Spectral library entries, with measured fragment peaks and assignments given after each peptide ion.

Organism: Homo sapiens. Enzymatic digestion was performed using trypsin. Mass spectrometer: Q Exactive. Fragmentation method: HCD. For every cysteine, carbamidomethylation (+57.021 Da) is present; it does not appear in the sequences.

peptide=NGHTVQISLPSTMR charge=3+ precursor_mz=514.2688
```
[591.2897] 100 "y5+"
[110.0711] 63 "imm. H"
[529.2964] 60
[260.1957] 49
[147.1123] 47
[270.1075] 44
[181.0714] 42
[120.0805] 38
[129.1019] 35
[153.0764] 33
[130.0858] 28
[453.1680] 25
[269.1057] 25
[312.1112] 23
[193.1078] 22
[175.1186] 22 "y1+"
[637.3016] 21 "b6+"
[715.3712] 21
[267.0895] 20
[355.1963] 19
[296.1487] 19 "y5++"
[159.0907] 16
[199.1795] 16
[494.3000] 15
[494.2249] 15
[136.0751] 15
[481.1623] 15
[456.1855] 13
[383.1897] 13
[491.2350] 13 "b5-H2O+"
[819.4103] 12 "b8-H2O+"
[219.0866] 12
[791.4061] 12 "y7+"
[890.5121] 12
[509.2420] 12 "b5+"
[455.1839] 11
[295.0844] 11
[223.1064] 11
[987.5734] 10
[410.1746] 10 "b4+"
[593.2872] 10
[437.1693] 9
[704.3718] 9 "y6+"
[730.3806] 9
[319.1566] 9 "b6++"
[197.1265] 9
[574.2578] 9 "y5-NH3+"
[846.4111] 9
[724.2827] 8
[494.7898] 8
[173.1277] 8
[229.1532] 8
[201.1222] 8
[308.1168] 8
[407.2048] 7 "y3+"
[219.1475] 7
[157.0965] 7
[130.0649] 6
[705.3610] 6 "y13-NH3++"
[309.1266] 6 "b3+"
[654.3103] 6
[776.3798] 6
[242.1848] 6
[169.1326] 6
```
Est. probability: 0.99